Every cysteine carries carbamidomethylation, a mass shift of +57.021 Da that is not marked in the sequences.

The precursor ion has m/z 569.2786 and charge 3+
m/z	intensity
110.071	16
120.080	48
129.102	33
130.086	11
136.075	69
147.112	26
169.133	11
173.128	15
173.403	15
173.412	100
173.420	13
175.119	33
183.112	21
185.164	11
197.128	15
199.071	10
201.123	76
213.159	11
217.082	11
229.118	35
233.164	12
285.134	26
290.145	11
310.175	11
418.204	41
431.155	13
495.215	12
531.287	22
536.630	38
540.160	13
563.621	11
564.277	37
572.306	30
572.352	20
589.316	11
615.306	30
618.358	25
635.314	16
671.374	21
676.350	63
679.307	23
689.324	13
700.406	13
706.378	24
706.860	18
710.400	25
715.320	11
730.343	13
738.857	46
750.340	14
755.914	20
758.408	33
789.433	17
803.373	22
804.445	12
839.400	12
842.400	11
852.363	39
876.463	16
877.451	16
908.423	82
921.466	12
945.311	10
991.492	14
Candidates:
* QLEESQDSLSEELAK [high]
Chemical formula: C70H116N18O31; Monoisotopic mass: 1704.8054 Da; Explained intensity: 18%; Bonds covered: 6 of 14; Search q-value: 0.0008; Protein's organism: Homo sapiens; Residues the ladder does not order: Q1-Q6, E11-A14
Labelled peaks: 147.112: y1 | 589.316: y5 | 676.350: y6 | 789.433: y7 | 876.463: y8 | 991.492: y9 | 715.320: b6 | 129.102: y1-H2O | 130.086: y1-NH3 | 201.123: y2-NH3

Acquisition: Derived from Homo sapiens. Digest: trypsin. Instrument used: Orbitrap Fusion. Fragmentation used: HCD.